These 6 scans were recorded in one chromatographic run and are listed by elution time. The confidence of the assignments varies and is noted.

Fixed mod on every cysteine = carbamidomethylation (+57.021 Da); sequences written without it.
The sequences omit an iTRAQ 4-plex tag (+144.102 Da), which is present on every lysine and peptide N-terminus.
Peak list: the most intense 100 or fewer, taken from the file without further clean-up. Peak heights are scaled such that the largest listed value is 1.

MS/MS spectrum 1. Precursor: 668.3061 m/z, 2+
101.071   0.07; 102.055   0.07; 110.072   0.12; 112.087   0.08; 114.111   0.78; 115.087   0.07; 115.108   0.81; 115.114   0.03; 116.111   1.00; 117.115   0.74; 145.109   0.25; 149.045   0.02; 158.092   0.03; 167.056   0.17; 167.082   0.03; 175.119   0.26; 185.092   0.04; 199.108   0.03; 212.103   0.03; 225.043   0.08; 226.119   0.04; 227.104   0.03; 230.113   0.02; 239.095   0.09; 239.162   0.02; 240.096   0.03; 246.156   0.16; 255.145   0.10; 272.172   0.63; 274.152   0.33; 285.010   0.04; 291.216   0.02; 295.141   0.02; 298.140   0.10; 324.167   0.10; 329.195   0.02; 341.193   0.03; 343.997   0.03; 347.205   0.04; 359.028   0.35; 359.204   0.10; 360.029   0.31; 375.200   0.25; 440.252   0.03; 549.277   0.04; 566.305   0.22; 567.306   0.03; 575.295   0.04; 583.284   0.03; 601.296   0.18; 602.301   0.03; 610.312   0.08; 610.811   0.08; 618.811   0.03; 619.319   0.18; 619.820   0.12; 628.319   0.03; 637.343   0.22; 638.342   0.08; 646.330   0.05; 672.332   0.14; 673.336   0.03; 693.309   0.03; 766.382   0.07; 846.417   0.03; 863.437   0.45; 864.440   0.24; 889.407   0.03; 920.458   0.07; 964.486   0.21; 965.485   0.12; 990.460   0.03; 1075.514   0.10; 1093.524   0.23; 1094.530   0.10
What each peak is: y1 (175.119), y2 (272.172), y3 (359.204), b1 (246.156), b2 (347.205), y1-NH3 (158.092), y2-NH3 (255.145), y3-H2O (341.193), b2-H2O (329.195), imm(E) (102.055), imm(R-NH3) (112.087), cleaved tag (145.109), reporter (114.111), reporter (115.108), reporter (115.114), reporter (116.111), reporter (117.115)
Interpretation: TTPECDESPR
Assignment confidence: about even, 55%
Lower-ranked matches: nothing close

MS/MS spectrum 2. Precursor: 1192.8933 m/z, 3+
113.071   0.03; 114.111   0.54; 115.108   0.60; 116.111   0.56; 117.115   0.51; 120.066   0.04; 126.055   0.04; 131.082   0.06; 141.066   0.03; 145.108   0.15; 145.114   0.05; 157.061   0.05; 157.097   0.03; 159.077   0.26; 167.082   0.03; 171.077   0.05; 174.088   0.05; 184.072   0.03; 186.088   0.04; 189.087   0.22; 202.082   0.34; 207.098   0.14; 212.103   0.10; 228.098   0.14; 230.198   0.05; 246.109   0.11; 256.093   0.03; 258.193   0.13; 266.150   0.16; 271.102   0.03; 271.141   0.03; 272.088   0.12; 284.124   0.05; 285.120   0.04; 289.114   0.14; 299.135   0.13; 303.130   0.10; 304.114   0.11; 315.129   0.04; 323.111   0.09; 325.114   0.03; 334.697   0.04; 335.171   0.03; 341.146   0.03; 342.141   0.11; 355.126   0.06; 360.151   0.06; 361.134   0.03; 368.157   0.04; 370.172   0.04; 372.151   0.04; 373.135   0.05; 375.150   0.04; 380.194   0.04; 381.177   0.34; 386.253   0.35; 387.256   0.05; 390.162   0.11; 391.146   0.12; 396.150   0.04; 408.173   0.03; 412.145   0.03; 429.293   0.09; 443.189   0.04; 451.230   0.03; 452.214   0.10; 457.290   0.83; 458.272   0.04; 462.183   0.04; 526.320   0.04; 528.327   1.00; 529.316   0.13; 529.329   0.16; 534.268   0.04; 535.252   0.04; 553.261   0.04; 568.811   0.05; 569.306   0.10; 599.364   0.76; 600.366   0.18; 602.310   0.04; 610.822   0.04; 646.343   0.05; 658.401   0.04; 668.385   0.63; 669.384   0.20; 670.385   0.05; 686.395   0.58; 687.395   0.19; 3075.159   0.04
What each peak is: no ion series assigned
Interpretation: no confident match

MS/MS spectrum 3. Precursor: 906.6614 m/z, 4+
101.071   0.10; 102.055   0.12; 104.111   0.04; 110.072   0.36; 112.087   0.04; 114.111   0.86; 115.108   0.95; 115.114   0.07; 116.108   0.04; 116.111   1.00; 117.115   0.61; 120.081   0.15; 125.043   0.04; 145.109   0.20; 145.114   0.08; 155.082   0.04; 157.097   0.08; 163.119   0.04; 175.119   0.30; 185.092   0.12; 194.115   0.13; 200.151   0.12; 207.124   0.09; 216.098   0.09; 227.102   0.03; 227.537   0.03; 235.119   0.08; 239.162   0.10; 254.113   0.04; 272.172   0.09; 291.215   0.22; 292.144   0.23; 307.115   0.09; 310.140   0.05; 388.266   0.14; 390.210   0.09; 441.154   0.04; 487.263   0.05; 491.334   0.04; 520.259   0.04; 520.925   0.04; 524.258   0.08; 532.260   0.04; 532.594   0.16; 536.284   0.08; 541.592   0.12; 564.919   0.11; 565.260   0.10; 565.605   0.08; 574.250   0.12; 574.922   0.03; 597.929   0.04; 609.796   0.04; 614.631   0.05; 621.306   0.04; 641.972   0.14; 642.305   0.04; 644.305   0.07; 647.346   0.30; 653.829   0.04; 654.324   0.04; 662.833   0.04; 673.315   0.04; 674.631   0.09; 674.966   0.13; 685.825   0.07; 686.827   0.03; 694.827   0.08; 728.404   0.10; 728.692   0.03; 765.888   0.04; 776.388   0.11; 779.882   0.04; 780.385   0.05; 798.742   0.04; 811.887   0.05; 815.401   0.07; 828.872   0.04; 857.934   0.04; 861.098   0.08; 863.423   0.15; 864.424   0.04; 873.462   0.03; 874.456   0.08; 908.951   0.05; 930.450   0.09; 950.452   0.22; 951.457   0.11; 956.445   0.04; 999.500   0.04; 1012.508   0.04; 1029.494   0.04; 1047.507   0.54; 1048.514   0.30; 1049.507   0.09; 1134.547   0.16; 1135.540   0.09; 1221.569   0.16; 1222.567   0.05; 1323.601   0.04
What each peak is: no ion series assigned
Interpretation: no reliable match

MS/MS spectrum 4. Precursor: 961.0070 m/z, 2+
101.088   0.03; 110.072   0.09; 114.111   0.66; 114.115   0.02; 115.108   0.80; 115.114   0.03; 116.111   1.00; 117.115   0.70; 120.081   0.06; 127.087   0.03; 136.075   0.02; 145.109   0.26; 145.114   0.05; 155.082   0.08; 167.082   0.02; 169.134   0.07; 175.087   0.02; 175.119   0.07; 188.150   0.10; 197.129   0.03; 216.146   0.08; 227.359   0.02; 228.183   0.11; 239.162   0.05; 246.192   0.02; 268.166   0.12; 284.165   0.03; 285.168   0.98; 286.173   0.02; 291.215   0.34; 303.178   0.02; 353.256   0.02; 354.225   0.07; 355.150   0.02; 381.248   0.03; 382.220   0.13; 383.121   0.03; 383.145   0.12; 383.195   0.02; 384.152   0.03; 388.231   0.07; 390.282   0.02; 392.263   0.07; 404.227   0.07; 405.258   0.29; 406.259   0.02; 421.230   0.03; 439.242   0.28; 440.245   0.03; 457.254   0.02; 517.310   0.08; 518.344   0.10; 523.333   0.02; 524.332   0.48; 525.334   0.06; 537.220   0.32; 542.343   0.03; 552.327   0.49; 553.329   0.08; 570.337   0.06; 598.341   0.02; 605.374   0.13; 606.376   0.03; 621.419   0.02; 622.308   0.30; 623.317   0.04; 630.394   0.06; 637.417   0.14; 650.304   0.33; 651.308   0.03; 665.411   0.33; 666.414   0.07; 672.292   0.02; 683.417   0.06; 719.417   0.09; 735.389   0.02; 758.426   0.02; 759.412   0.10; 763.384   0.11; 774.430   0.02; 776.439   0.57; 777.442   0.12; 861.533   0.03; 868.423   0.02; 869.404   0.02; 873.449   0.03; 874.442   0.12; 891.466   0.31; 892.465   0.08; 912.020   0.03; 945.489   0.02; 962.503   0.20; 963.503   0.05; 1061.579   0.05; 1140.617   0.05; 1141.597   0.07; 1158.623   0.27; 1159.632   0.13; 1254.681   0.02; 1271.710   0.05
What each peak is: no ion series assigned
Interpretation: none found

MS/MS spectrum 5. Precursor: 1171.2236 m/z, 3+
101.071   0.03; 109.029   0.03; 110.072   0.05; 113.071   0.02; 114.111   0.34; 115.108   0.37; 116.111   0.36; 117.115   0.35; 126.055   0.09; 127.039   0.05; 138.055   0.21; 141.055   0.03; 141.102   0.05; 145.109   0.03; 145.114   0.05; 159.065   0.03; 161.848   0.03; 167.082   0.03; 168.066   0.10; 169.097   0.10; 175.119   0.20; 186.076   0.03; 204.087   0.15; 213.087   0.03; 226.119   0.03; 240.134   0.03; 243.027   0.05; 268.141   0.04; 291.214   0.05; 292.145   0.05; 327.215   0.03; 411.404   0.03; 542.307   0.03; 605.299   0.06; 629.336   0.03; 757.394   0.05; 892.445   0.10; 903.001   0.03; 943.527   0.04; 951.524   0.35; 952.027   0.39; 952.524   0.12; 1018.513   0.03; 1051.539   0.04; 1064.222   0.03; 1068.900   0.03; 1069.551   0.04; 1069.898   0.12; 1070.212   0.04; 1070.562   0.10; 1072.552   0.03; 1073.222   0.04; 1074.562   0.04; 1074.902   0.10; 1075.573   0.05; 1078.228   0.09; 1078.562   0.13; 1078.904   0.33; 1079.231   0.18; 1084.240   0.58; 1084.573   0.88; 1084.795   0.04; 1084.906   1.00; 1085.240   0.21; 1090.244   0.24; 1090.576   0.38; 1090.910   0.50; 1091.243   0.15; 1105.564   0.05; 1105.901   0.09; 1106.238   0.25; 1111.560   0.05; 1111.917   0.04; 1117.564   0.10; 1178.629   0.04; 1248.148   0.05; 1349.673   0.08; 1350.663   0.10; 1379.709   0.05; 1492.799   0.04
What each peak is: no ion series assigned
Interpretation: unknown

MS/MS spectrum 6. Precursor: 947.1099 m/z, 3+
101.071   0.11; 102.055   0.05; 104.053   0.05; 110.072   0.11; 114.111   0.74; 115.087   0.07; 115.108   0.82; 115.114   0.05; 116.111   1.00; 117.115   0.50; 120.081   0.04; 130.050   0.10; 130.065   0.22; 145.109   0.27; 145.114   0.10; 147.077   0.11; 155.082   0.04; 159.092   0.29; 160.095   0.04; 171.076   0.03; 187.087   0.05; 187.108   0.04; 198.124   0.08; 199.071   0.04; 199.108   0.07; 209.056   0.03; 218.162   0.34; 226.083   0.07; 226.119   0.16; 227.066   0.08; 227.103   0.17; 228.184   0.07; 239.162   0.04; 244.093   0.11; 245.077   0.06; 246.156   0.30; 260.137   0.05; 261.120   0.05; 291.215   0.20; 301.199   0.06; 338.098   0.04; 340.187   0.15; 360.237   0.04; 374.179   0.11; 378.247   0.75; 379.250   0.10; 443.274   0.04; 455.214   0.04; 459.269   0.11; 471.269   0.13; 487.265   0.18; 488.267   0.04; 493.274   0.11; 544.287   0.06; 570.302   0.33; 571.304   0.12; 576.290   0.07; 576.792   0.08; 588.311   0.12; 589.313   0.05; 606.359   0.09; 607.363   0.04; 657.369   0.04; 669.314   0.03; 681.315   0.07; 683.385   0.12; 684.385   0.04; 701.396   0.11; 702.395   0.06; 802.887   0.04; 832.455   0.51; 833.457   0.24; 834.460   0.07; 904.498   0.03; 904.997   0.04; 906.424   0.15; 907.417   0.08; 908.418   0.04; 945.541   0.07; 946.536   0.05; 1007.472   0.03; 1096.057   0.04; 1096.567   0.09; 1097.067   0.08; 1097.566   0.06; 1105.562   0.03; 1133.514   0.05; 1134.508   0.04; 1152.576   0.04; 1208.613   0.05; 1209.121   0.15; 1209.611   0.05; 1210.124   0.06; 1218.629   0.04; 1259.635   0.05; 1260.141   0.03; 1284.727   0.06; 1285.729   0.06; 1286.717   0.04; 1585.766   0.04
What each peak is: no ion series assigned
Interpretation: unidentified

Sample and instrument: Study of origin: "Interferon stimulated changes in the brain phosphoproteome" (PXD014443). The sample under study is from Mus musculus. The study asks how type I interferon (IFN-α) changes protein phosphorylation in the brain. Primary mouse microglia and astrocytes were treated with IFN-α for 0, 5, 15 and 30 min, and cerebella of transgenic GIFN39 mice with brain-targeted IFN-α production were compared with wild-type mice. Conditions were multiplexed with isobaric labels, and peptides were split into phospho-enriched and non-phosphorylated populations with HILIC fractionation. Experimental condition: material: primary astrocytes; extract: singly phosphorylated peptides; fraction: 2. Proteins were proteolysed with trypsin. Which instrument? Q Exactive.